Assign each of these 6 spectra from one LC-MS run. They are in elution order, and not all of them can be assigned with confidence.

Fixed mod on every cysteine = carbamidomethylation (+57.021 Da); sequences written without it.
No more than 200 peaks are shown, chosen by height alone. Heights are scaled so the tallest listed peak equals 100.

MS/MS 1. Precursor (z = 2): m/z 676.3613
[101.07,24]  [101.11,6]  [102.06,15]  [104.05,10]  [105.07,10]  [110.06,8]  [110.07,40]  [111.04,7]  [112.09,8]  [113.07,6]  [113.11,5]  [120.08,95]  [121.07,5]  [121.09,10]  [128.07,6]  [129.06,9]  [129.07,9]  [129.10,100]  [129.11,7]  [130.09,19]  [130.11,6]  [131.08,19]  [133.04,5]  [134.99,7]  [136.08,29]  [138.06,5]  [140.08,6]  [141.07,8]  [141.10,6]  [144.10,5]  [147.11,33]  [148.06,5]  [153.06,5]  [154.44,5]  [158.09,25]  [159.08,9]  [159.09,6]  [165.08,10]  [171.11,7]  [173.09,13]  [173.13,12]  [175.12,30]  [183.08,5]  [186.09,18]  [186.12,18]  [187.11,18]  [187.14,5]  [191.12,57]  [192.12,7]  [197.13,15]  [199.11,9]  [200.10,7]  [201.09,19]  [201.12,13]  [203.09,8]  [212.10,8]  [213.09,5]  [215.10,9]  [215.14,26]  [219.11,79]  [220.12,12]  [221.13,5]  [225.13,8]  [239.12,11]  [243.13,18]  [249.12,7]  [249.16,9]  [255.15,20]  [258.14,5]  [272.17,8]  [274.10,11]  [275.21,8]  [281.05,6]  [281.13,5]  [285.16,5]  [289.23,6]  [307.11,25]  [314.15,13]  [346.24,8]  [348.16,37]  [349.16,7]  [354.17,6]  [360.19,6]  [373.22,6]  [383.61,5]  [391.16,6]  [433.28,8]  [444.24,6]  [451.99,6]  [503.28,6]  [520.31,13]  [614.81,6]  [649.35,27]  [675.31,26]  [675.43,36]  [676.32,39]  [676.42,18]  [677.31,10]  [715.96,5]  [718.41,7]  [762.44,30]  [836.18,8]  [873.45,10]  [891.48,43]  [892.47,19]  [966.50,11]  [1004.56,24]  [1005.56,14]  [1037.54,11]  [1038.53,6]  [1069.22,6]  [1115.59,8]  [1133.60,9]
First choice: FAEIEIESSGK[Methyl]K
Confidence in the match: high
Other candidates: none in contention
Assignments: 101.11 -> Imm-K; 102.06 -> Imm-E; 120.08 -> Imm-F; 121.09 -> Imm-F iso1; 129.10 -> y1-H2O; 130.09 -> y1-NH3; 130.11 -> y1-H2O iso1; 147.11 -> y1; 191.12 -> a2; 192.12 -> a2 iso1; 219.11 -> b2; 220.12 -> b2 iso1; 289.23 -> y2; 346.24 -> y3; 348.16 -> b3; 349.16 -> b3 iso1; 433.28 -> y4; 503.28 -> y5-NH3; 520.31 -> y5; 649.35 -> y6; 762.44 -> y7; 891.48 -> y8; 1004.56 -> y9; 1115.59 -> y10-H2O; 1133.60 -> y10

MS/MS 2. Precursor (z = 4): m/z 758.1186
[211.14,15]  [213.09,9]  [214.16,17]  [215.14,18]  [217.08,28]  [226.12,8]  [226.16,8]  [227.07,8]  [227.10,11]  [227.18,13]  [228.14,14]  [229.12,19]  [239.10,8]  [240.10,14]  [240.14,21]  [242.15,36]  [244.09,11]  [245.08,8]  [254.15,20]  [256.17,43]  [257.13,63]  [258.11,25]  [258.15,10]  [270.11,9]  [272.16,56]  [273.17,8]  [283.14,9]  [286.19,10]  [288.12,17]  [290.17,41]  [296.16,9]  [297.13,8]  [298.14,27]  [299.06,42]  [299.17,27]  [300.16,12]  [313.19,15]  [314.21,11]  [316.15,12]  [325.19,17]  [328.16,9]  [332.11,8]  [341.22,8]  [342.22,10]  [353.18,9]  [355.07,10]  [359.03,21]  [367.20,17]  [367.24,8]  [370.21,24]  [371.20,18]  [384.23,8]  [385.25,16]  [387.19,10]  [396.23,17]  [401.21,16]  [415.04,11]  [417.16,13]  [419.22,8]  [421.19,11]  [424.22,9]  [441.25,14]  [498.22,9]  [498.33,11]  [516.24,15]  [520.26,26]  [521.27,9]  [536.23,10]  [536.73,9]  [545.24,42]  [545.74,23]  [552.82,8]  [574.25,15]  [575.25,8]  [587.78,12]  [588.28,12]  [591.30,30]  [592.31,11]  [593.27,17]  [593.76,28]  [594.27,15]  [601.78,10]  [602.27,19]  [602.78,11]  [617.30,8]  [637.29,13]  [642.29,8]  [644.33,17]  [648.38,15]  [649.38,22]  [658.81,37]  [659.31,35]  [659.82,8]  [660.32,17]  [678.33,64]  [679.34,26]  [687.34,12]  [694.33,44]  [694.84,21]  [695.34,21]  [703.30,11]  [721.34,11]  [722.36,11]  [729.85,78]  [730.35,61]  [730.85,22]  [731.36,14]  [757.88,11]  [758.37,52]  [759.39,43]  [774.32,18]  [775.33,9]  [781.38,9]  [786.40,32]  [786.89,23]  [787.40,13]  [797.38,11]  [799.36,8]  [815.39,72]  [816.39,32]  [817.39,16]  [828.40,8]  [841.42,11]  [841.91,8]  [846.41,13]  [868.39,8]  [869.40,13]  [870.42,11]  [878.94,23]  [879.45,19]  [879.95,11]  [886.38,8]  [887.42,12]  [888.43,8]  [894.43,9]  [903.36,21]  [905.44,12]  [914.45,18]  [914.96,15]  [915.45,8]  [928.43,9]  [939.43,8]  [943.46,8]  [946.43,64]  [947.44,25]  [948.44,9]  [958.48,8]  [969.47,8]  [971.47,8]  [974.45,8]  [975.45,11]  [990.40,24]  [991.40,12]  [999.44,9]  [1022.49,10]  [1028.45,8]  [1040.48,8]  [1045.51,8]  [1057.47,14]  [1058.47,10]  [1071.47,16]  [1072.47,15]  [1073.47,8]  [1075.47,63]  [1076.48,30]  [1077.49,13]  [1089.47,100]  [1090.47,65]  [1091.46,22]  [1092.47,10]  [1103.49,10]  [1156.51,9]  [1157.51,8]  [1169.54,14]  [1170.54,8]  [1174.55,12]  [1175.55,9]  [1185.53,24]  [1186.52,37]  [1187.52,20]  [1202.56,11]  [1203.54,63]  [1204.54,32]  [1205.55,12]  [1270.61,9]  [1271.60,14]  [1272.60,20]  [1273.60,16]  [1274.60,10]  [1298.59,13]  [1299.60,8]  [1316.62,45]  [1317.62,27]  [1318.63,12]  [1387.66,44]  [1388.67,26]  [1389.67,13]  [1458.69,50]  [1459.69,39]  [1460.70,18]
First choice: VSEAEKNSEDLAGQIAALQEMHSATEE[Methyl]K
Confidence in the match: moderate
Other candidates: VSEAEKNSEDLAGQIAALQEMHSATE[Methyl]EK [very low]
Assignments for the leading candidate: 214.16 -> int QI-CO; 217.08 -> int SE; 227.07 -> int ED-H2O; 229.12 -> int DL; 240.10 -> int QE-H2O; 240.14 -> int EK-H2O; 242.15 -> int QI; 245.08 -> int ED; 256.17 -> int IAA; 257.13 -> int AGQ; 258.11 -> int QE; 258.15 -> int EK; 270.11 -> int SEA-H2O; 272.16 -> y2-H2O; 273.17 -> y2-H2O iso1; 288.12 -> int SEA; 290.17 -> y2; 298.14 -> b3-H2O; 299.17 -> int GQI; 300.16 -> int DLA; 313.19 -> int QIA; 316.15 -> b3; 332.11 -> int SED; 353.18 -> int LQE-H2O; 370.21 -> int LAGQ; 371.20 -> int LQE; 384.23 -> int QIAA; 387.19 -> b4; 401.21 -> y3-H2O; 417.16 -> int SEAE; 419.22 -> y3; 498.22 -> b5-H2O; 516.24 -> b5; 520.26 -> y4; 521.27 -> y4 iso1; 536.23 -> b10-H2O++; 536.73 -> b10-H2O++ iso1; 545.24 -> b10++; 545.74 -> b10++ iso1; 591.30 -> y5; 592.31 -> y5 iso1; 593.27 -> b11-NH3++; 593.76 -> y10-NH3++; 594.27 -> y10-NH3++ iso1; 601.78 -> b11++; 602.27 -> y10++; 602.78 -> y10++ iso1; 644.33 -> b6; 658.81 -> y11++; 659.31 -> y11++ iso1; 659.82 -> y11++ iso2; 678.33 -> y6; 679.34 -> y6 iso1; 694.33 -> y12++; 694.84 -> y12++ iso1; 695.34 -> y12++ iso2; 721.34 -> y13-NH3++; 729.85 -> b14++; 730.35 -> b14++ iso1; 730.85 -> b14++ iso2; 786.40 -> y14++; 797.38 -> y7-H2O; 815.39 -> y7; 841.42 -> y15-H2O++; 841.91 -> y15-NH3++; 878.94 -> y16++; 905.44 -> y25+++; 914.45 -> y17++; 928.43 -> y8-H2O; 946.43 -> y8; 947.44 -> y8 iso1; 948.44 -> y8 iso2; 974.45 -> b9; 1057.47 -> y9-H2O; 1058.47 -> y9-H2O iso1; 1071.47 -> b10-H2O; 1072.47 -> b10-H2O iso1; 1073.47 -> b10-H2O iso2; 1075.47 -> y9; 1076.48 -> y9 iso1; 1077.49 -> y9 iso2; 1089.47 -> b10; 1090.47 -> b10 iso1; 1185.53 -> b11-NH3; 1186.52 -> y10-NH3; 1187.52 -> y10-NH3 iso1; 1202.56 -> b11; 1203.54 -> y10; 1204.54 -> y10 iso1; 1316.62 -> y11; 1317.62 -> y11 iso1; 1318.63 -> y11 iso2; 1387.66 -> y12; 1388.67 -> y12 iso1; 1389.67 -> y12 iso2; 1458.69 -> b14; 1459.69 -> b14 iso1; 1460.70 -> b14 iso2

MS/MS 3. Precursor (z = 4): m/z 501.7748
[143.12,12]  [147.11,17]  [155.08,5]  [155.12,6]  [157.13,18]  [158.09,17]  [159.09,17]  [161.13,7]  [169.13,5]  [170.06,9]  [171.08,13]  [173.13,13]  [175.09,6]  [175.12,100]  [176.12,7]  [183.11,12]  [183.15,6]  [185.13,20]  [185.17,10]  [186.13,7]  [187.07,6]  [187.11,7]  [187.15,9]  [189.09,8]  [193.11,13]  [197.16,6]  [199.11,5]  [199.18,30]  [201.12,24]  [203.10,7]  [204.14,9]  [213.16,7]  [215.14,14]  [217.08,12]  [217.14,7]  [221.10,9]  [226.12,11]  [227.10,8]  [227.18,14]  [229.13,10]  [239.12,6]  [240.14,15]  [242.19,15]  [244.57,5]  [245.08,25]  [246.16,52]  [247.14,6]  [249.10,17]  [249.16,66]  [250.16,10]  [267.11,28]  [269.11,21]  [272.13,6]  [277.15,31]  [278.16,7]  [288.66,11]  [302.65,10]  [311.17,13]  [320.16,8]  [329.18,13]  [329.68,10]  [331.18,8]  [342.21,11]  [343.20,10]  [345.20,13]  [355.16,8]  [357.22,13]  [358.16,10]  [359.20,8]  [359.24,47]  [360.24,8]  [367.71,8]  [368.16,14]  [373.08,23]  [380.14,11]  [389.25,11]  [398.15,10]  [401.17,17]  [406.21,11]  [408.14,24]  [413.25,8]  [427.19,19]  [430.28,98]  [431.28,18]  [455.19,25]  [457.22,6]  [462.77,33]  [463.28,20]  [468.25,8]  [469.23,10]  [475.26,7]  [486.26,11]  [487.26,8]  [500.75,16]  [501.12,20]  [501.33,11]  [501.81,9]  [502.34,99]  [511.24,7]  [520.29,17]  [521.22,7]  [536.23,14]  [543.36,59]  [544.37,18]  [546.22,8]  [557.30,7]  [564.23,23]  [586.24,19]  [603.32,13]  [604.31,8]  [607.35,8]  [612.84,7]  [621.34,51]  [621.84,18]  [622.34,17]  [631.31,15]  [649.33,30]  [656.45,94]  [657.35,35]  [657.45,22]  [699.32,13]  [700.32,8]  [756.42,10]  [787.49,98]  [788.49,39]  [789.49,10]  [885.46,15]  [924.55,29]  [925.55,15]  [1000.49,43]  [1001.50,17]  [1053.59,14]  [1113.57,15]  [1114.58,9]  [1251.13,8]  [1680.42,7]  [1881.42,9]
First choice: LKDEYLSTEHMLLALAR with an M+1 precursor
Confidence in the match: very high
Other candidates: none in contention
Assignments: 157.13 -> int LA-CO; 158.09 -> y1-NH3; 171.08 -> int ST-H2O; 173.13 -> int LS-CO; 175.12 -> y1; 176.12 -> y1 iso1; 183.11 -> int LS-H2O; 185.13 -> int LA; 189.09 -> int ST; 199.18 -> int LL-CO; 201.12 -> int LS; 217.08 -> int DE-CO; 227.18 -> int LL; 229.13 -> y2-NH3; 239.12 -> int EH-CO; 242.19 -> b2; 245.08 -> int DE; 246.16 -> y2; 249.10 -> int EH-H2O; 249.16 -> int YL-CO; 250.16 -> int YL-CO iso1; 267.11 -> int EH; 269.11 -> int HM; 277.15 -> int YL; 278.16 -> int YL iso1; 342.21 -> y3-NH3; 357.22 -> b3; 359.24 -> y3; 360.24 -> y3 iso1; 368.16 -> int TEH; 380.14 -> int EHM-H2O; 398.15 -> int EHM; 406.21 -> b10+++; 408.14 -> int DEY; 413.25 -> y4-NH3; 430.28 -> y4; 431.28 -> y4 iso1; 455.19 -> int STEH; 462.77 -> y8++; 463.28 -> y8++ iso1; 468.25 -> b4-H2O; 469.23 -> b4-NH3; 486.26 -> b4; 543.36 -> y5; 544.37 -> y5 iso1; 621.34 -> y11++; 621.84 -> y11++ iso1; 631.31 -> b5-H2O; 649.33 -> b5; 656.45 -> y6; 657.45 -> y6 iso1; 787.49 -> y7; 788.49 -> y7 iso1; 789.49 -> y7 iso2; 924.55 -> y8; 925.55 -> y8 iso1; 1053.59 -> y9

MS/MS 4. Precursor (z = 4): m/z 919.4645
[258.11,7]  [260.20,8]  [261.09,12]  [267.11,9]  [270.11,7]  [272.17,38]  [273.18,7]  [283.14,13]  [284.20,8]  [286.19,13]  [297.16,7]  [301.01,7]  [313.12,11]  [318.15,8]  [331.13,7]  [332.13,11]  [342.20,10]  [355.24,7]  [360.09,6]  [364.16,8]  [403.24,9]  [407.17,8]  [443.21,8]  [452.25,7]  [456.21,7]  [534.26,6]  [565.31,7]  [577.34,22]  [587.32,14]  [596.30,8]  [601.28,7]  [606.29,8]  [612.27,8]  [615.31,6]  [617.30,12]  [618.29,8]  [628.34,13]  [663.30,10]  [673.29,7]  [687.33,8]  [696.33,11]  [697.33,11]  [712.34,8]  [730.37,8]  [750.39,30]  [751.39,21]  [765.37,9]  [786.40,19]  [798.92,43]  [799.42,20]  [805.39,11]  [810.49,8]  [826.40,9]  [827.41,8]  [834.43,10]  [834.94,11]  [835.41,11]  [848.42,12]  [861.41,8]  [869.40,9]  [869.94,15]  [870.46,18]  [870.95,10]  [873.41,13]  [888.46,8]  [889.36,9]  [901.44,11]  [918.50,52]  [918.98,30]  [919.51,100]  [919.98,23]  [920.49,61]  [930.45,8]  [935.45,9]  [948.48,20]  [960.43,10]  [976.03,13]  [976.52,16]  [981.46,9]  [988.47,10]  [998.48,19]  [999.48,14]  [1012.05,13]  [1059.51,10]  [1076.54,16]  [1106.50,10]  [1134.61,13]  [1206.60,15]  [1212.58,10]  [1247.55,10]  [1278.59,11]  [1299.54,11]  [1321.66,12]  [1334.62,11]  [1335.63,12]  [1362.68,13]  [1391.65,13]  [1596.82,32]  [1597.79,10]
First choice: LDTTRYPTQEEGMEALVAAPHEVENWKGPYLK with an M+2 precursor
Confidence in the match: high
Other candidates: none in contention
Assignments: 260.20 -> y2; 284.20 -> int ALV; 318.15 -> int GPY; 332.13 -> int MEA; 364.16 -> int PHE; 577.34 -> y5; 587.32 -> b5; 687.33 -> b12-H2O++; 696.33 -> b12++; 750.39 -> b6; 751.39 -> b6 iso1; 798.92 -> y13++; 799.42 -> y13++ iso1; 834.43 -> y14++; 834.94 -> y14++ iso1; 869.94 -> y15++; 920.49 -> a8; 930.45 -> b8-H2O; 948.48 -> b8; 976.03 -> y17++; 976.52 -> y17++ iso1; 1059.51 -> b9-NH3; 1076.54 -> b9; 1134.61 -> y9; 1334.62 -> b11; 1335.63 -> b11 iso1; 1362.68 -> y11; 1391.65 -> b12; 1596.82 -> y13

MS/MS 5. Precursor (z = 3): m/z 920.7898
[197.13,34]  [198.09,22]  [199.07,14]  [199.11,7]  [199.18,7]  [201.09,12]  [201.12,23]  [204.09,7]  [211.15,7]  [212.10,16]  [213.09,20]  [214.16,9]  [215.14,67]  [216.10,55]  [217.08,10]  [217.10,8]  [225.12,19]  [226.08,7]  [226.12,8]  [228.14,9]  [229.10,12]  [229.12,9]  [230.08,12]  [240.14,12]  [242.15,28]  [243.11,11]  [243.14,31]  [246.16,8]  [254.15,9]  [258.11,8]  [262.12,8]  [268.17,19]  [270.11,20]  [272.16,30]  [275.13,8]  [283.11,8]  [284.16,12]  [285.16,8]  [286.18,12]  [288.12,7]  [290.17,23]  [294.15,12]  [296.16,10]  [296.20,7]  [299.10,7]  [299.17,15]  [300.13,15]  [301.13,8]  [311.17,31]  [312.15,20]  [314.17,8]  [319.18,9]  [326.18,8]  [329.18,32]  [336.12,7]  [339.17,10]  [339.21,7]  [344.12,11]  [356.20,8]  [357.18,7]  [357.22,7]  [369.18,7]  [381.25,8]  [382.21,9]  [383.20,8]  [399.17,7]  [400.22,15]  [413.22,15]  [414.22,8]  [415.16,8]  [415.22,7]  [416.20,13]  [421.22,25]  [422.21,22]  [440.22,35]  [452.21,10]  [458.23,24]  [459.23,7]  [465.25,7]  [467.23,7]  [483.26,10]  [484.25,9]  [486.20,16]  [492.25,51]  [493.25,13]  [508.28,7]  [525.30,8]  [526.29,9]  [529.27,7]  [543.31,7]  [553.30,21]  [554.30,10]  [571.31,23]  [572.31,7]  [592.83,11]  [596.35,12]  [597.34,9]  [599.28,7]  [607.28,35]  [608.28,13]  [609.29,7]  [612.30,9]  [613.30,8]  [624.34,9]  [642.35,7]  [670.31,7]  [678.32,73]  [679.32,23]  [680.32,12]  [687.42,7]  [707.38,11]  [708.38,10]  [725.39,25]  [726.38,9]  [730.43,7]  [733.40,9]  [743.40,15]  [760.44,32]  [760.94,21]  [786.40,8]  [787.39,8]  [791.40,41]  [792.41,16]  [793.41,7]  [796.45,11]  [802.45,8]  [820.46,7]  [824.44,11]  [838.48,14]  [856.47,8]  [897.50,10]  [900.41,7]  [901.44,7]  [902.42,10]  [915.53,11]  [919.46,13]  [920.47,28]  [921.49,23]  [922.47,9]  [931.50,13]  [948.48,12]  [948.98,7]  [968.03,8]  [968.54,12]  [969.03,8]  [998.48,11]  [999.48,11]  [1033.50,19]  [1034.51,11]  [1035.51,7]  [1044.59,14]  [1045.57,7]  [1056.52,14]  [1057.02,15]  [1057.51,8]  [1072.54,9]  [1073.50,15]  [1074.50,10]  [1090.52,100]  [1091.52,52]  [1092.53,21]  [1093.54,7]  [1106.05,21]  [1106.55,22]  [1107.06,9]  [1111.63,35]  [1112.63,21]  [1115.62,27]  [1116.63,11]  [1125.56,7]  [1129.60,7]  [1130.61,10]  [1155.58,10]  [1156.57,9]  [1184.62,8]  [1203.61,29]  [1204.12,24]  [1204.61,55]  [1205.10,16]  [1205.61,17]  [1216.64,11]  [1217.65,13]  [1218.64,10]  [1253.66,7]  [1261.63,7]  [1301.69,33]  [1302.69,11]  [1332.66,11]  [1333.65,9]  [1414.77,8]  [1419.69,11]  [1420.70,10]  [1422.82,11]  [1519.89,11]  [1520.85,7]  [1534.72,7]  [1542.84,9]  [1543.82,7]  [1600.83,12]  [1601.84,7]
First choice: EISQIATIAANNDSEIGNQIADAME[Methyl]K
Confidence in the match: high
Other candidates: none in contention
Assignments: 215.14 -> a2; 225.12 -> b2-H2O; 243.14 -> b2; 258.11 -> int ADA; 268.17 -> int IAT-H2O; 272.16 -> y2-H2O; 285.16 -> int IGN; 286.18 -> int IAT; 290.17 -> y2; 300.13 -> int ANN; 311.17 -> int ISQ-H2O; 312.15 -> b3-H2O; 329.18 -> int ISQ; 344.12 -> int NND; 356.20 -> int NQI; 357.22 -> int ATIA; 400.22 -> int SQIA; 413.22 -> int IGNQ; 414.22 -> int IGNQ iso1; 415.16 -> int ANND; 440.22 -> b4-H2O; 458.23 -> b4; 459.23 -> b4 iso1; 492.25 -> y4; 493.25 -> y4 iso1; 543.31 -> a5; 553.30 -> b5-H2O; 571.31 -> b5; 572.31 -> b5 iso1; 607.28 -> y5; 608.28 -> y5 iso1; 609.29 -> y5 iso2; 624.34 -> b6-H2O; 642.35 -> b6; 678.32 -> y6; 679.32 -> y6 iso1; 680.32 -> y6 iso2; 725.39 -> b7-H2O; 726.38 -> b7-H2O iso1; 743.40 -> b7; 791.40 -> y7; 792.41 -> y7 iso1; 793.41 -> y7 iso2; 838.48 -> b8-H2O; 901.44 -> y8-H2O; 1033.50 -> y9; 1073.50 -> y10-NH3; 1074.50 -> y10-NH3 iso1; 1090.52 -> y10; 1091.52 -> y10 iso1; 1092.53 -> y10 iso2; 1093.54 -> y10 iso3; 1203.61 -> y11; 1332.66 -> y12; 1333.65 -> y12 iso1; 1419.69 -> y13; 1534.72 -> y14

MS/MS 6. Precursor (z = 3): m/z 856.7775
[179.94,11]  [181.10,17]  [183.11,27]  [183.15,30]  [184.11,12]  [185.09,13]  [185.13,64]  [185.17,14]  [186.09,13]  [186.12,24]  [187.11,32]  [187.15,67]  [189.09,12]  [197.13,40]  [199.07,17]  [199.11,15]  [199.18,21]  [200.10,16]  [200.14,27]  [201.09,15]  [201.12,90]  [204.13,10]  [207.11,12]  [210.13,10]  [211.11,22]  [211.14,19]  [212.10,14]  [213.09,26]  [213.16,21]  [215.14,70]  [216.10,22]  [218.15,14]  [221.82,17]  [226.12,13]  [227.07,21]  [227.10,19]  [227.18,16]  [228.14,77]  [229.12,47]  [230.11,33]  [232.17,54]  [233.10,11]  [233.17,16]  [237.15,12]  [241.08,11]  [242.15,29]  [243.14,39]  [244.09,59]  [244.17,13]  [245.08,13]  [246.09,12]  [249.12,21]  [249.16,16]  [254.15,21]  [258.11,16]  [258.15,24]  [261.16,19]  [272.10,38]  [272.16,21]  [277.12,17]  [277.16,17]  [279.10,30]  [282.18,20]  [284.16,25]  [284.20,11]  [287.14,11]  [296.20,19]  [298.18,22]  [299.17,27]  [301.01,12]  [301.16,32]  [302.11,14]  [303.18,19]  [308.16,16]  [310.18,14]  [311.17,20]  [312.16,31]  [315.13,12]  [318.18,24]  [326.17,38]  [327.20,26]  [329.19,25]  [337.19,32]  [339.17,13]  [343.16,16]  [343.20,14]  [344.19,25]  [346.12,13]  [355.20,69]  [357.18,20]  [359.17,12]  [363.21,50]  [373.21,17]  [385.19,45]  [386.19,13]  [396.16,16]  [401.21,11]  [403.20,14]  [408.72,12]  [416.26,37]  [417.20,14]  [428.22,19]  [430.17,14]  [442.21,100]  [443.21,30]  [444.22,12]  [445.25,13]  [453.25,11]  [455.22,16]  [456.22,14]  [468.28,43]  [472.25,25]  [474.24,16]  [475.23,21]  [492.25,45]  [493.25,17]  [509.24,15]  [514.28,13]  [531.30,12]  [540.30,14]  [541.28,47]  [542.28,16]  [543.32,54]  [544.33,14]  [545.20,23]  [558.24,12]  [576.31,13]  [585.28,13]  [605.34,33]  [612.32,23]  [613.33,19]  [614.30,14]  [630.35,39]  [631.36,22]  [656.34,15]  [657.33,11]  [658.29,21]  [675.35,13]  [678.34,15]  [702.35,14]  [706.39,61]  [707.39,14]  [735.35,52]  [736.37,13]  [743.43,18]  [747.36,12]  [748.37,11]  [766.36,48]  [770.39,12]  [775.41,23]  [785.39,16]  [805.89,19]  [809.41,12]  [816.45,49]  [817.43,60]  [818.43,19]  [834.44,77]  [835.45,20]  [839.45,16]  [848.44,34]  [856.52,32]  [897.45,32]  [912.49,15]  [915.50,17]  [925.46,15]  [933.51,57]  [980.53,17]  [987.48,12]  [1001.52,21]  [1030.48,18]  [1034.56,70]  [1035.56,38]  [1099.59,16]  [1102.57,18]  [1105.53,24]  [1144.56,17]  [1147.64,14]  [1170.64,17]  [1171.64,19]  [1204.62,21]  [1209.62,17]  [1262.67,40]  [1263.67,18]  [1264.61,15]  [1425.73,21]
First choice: no peptide assigned

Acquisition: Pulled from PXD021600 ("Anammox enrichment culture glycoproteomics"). Species listed for the study: Candidatus Kuenenia stuttgartensis and Candidatus Brocadia sapporoensis. The proteins underwent trypsin digestion. Note that the data were acquired on Q Exactive with HCD fragmentation.